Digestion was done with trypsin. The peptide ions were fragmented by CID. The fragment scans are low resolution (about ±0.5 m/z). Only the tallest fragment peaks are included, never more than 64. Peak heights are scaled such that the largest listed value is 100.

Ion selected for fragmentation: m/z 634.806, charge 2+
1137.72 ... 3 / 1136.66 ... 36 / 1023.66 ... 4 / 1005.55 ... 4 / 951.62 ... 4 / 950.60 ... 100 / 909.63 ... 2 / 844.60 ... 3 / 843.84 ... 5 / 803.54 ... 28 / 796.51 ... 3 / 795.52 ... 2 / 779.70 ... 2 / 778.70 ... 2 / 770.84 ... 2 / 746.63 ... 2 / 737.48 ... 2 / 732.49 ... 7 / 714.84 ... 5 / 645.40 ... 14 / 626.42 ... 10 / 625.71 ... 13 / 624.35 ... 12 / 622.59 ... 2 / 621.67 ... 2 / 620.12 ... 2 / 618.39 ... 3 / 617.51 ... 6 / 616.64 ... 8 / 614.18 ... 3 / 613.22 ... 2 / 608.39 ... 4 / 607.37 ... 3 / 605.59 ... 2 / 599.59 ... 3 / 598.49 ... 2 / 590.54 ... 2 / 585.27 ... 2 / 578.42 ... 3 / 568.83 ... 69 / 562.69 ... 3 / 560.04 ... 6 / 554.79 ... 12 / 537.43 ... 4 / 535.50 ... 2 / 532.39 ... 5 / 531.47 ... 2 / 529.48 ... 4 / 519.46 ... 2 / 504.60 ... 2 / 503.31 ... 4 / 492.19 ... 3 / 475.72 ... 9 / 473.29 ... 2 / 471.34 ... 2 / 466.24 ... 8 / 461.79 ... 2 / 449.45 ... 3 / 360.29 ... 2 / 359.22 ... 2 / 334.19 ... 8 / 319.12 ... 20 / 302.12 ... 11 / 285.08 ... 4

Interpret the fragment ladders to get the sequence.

From precursor m/z 634.806 and charge 2+, the neutral mass comes to 1267.597 Da.

Beginning at water plus a proton (19.018), read the y ions from the C-terminus:
y2 319.12: +300.10 = maybe H + Y, or N + W; order not shown
y3 466.24: +147.12 = F
y4 537.43: +71.19 = A
y5 624.35: +86.92 = S
y6 737.48: +113.13 = L/I
The gap from the last y ion to the whole peptide (MH+) is 531.12, which corresponds to a stretch of undetermined residues

b ions: N-terminus first, starting mass one proton (1.007):
b ion 532.39: +531.38 = a stretch of undetermined residues
b ion 645.40: +113.01 = L/I
b ion 732.49: +87.09 = S
b ion 803.54: +71.05 = A
b ion 950.60: +147.06 = F
b ion 1136.66: +186.06 = W
Gap between the last b ion and the whole peptide (MH+, less water): 113.93 = N

These steps get as far as <gap 531.38>LSAFWN, leaving the gaps open. Each L may be isoleucine.

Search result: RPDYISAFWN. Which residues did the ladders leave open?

The gap of 531.38 is RPDY, calculated 531.244.
Total: 1267.599 Da calculated, 1267.597 Da from the precursor.

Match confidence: 99%
Assigned peaks: 319.12 y2, 466.24 y3, 537.43 y4, 624.35 y5, 737.48 y6, 532.39 b4, 645.40 b5, 732.49 b6, 803.54 b7, 950.60 b8, 475.72 b8^2+, 1136.66 b9, 568.83 b9^2+, 302.12 y2-NH3, 607.37 y5-NH3, 625.71 parent-H2O^2+, 951.62 b8 M+1, 1137.72 b9 M+1